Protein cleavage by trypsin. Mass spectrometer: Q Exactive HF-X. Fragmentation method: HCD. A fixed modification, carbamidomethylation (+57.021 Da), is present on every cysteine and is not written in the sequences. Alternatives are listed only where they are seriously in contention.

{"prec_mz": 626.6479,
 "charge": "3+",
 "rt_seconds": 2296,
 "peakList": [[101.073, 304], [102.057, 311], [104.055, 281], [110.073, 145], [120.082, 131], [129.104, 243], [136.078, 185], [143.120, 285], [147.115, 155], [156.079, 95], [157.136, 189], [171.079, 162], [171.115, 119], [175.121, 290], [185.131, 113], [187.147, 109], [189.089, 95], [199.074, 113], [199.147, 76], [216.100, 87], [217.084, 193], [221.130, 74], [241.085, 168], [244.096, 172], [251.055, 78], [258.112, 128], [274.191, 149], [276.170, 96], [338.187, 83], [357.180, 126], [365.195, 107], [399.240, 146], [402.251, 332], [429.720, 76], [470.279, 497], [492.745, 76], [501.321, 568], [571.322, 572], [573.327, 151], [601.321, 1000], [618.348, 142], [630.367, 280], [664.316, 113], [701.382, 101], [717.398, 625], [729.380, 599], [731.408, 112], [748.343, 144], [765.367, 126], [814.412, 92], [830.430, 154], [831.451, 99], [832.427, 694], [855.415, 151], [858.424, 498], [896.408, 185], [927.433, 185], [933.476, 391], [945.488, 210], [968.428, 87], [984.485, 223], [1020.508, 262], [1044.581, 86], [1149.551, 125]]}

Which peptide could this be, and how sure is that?
RLEAMQESTDSEVQVR 99%

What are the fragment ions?
101.073: Imm-Q
102.057: Imm-E
104.055: Imm-M
171.079: internal ST-H2O
175.121: y1
189.089: internal ST
199.074: internal ES-H2O
217.084: internal ES
258.112: internal QE
274.191: y2
365.195: b6(2+)
399.240: b3
402.251: y3
429.720: b7(2+)
470.279: b4
501.321: y4
573.327: a5
601.321: b5
630.367: y5
701.382: a6
717.398: y6
729.380: b6
814.412: y7-H2O
830.430: a7
832.427: y7
858.424: b7
933.476: y8
1020.508: y9
1149.551: y10
Likely interfering peptide: NELMTPNDYR, 2+, precursor 626.79. Ions: b2 244.096, y2 338.187, b3 357.180, y5 664.316, y6 765.367, y7 896.408